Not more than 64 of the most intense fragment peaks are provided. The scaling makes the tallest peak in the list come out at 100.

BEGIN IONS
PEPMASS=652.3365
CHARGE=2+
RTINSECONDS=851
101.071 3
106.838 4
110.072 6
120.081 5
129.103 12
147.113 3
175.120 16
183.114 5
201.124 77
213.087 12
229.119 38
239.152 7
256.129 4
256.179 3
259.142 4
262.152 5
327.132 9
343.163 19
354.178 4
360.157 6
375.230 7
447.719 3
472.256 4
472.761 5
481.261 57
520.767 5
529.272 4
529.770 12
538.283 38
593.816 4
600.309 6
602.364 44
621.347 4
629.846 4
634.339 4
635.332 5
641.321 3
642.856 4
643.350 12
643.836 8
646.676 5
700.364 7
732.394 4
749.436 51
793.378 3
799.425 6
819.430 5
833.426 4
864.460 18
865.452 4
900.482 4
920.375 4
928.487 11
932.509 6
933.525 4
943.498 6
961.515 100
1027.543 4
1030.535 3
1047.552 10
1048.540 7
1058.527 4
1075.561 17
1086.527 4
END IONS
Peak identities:
961.515  y8
201.124  a2
481.261  y8(2+)
749.436  y6
602.364  y5
229.119  b2
538.283  y9(2+)
343.163  b3
864.460  y7
1075.561  y9
213.087  internal PD
529.770  y9-NH3(2+)
129.103  y1-H2O
327.132  internal NPD
360.157  internal PDF
943.498  y8-H2O
120.081  imm. F
472.256  y8-H2O(2+)
1058.527  y9-NH3
529.272  y9-H2O(2+)
147.113  y1
Ranking:
1. DINPDFPTRTK | firm, 99%
Formula: C57H90N16O19; Theoretical neutral mass: 1302.6568 Da; Precursor error: +1.3 ppm; Matched intensity: 70%; Organism: Acididesulfobacillus acetoxydans; Observed mass: 1302.658 Da
Probably co-isolated: VRDLSEVEVTR (2+, m/z 651.86): y1 175.120, b2 256.179, b6 700.364, y6 732.394, y7 819.430, y8 932.509, b9 1027.543

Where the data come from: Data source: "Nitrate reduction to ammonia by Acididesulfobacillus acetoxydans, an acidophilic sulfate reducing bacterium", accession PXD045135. The sample originates from Acididesulfobacillus acetoxydans. Sample conditions: strain: DSM 29876; material: cells; medium: anoxic basal medium with glycerol and yeast extract; time: mid-exponential phase; treatment: nitrate as electron acceptor (20 mM nitrate). Proteolysis was carried out with trypsin. The fragmentation method was HCD, and the measurements were made on Orbitrap Exploris 480.